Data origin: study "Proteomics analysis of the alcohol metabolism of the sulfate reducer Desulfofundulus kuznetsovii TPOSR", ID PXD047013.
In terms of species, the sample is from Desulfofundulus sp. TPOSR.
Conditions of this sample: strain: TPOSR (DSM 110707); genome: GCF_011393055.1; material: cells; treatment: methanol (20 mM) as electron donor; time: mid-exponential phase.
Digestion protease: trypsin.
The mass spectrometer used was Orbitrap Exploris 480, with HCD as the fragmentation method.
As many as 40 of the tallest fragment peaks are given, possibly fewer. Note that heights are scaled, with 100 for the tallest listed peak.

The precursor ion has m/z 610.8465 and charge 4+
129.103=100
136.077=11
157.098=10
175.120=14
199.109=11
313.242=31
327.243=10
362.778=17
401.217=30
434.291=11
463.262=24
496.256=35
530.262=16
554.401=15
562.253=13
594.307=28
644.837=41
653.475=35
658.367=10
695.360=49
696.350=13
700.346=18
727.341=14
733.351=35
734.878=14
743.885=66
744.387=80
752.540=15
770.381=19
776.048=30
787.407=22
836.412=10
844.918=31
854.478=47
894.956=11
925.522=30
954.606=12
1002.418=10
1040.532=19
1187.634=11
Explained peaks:
- y1 +R, 175.120
- y3 +PE, 401.217
- y4 +E, 530.262
- y5 +K, 658.367
- y7 +PV, 854.478
- y8 +A, 925.522
- y8^2+, 463.262
- y9 +D, 1040.532
- y10^2+ +F, 594.307
- y11^2+ +T, 644.837
- y12^2+ +T, 695.360
- y13^2+ +P, 743.885
- y13^3+, 496.256
- y14^2+ +S, 787.407
- y15^2+ +D, 844.918
- b5, 554.401
- b6 +V, 653.475
- b6^2+, 327.243
- b7 +V, 752.540
- b8^2+ +D, 434.291
- b9 +S, 954.606
- y13-H2O^2+, 734.878
- y15-NH3^2+, 836.412
- internal PT, 199.109
- internal PTTFD, 562.253
- y13^2+ iso1, 744.387
Peptide call: KIKAIVVDSPTTFDAPVKEPER
P(correct): 99%
Next best: none close
Modifications: none
Monoisotopic mass: 2439.3373 Da
Precursor error: +8.0 ppm
Explained intensity: 68%
Backbone bonds with an ion: 15 of 21
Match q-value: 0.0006
Protein: Aldehyde:ferredoxin oxidoreductase (SAMN02745219_01163, A0A1M6EA57)
Protein positions: 198-219
Order taken from the database: K1-I5, P16-V17, P20-E21